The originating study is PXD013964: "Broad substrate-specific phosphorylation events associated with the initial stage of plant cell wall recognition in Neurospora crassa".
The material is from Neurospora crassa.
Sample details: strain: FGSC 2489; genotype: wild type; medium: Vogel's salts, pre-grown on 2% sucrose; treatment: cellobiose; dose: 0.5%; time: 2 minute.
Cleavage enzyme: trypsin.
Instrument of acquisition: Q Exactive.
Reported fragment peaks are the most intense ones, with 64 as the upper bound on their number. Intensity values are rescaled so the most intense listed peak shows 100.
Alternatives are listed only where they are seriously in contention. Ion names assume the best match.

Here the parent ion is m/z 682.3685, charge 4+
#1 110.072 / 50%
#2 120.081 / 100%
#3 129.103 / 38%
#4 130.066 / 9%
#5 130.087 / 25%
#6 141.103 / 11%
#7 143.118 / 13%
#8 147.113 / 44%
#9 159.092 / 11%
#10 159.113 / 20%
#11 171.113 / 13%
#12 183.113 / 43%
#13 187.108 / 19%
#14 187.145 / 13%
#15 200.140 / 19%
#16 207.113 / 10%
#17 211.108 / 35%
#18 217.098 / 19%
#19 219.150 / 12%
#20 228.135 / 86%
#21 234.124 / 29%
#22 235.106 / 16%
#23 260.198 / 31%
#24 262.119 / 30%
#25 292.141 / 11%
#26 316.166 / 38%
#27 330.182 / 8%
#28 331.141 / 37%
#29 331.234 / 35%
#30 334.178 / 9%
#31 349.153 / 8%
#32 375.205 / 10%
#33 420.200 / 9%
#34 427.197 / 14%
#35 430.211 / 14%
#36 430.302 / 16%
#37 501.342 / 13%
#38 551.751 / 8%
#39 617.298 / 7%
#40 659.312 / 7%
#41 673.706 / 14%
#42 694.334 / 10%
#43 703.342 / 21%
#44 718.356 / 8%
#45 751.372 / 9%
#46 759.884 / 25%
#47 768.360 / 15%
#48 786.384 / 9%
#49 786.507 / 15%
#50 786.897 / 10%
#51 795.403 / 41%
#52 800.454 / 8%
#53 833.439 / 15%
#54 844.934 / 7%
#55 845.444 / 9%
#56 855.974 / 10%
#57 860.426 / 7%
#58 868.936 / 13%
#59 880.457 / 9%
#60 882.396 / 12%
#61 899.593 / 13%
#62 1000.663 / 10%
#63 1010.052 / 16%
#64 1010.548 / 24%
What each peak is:
y1 +K	147.11
y2 +L	260.20
y3 +A	331.23
y4 +V	430.30
y5 +A	501.34
y8 +TAL	786.51
y9 +I	899.59
y16^2+	800.45
y20^2+	1010.05
y20^3+	673.71
b2 +IN	228.14
b3 +F	375.21
y1-18	129.10
y1-17	130.09
y17-17^2+	855.97
b2-17	211.11
b15-18^2+	786.38
a2	200.14
internal AV-28	143.12
internal SV-28	159.11
internal AV	171.11
internal SV	187.11
internal FS-28	207.11
internal FS-18	217.10
internal NF-28	234.12
internal FS	235.11
internal NF	262.12
internal PGH	292.14
internal FSV-18	316.17
internal NFS-18	331.14
internal FSV	334.18
internal NFS	349.15
internal PGHQ	420.20
Imm-H	110.07
Imm-F	120.08
y20^2+ isotope	1010.55
Leading candidate: INFSVFPGHQGGPHNHTITALAVALK (0.90)
Modifications: none
Elemental formula: C125H192N36O33
Bonds covered: 11 of 25
Precursor neutral mass: 2725.445 Da